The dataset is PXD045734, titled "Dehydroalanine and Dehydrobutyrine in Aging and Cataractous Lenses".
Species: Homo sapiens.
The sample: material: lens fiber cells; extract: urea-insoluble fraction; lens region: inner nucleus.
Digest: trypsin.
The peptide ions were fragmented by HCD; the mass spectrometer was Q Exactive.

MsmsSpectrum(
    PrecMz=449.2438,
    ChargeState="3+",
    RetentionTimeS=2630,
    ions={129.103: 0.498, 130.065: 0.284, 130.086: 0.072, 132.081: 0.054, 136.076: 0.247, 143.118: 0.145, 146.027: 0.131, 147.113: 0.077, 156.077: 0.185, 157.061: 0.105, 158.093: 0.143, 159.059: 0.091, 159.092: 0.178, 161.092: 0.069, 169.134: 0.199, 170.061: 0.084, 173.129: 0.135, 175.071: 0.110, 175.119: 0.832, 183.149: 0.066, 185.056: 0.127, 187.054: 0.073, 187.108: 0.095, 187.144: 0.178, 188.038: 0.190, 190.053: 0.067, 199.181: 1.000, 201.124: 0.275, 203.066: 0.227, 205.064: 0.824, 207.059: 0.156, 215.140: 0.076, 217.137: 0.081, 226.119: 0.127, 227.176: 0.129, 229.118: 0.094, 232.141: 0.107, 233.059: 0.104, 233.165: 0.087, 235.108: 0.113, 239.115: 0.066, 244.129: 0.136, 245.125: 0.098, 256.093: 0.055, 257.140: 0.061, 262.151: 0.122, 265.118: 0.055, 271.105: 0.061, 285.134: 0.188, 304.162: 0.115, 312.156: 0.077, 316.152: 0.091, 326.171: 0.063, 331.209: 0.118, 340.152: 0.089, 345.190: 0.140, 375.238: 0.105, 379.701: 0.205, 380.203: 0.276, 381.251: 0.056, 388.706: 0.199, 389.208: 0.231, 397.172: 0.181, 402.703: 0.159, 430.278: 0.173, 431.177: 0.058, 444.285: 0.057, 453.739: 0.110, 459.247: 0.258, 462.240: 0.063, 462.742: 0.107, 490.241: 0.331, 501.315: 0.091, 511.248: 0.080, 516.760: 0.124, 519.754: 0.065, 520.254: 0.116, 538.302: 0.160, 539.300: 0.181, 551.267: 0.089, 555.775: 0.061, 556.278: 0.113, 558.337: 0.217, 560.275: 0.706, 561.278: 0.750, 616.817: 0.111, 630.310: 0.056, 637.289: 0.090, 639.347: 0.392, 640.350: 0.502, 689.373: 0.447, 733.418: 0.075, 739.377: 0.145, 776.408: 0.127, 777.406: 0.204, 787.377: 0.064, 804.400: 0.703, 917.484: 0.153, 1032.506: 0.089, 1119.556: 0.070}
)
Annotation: 175.12: y1 | 304.16: y2 | 490.24: y3 | 561.28: y4 | 689.37: y5 | 345.19: y5²⁺ | 804.40: y6 | 402.70: y6²⁺ | 917.48: y7 | 459.25: y7²⁺ | 1032.51: y8 | 516.76: y8²⁺ | 560.28: y9²⁺ | 616.82: y10²⁺ | 227.18: b2 | 158.09: y1-NH3 | 787.38: y6-NH3 | 551.27: y9-H2O²⁺ | 199.18: a2 | 316.15: internal-ISD | 431.18: internal-SDIN(deam) | 159.09: imm W
Sequence: LISDIN(deam)KAWER
Confidence: 99%
Elemental formula: C60H96N16O19; Mass error: +4.3 ppm; Backbone bonds with an ion: 10 of 10; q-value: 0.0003; Precursor neutral mass: 1344.710 Da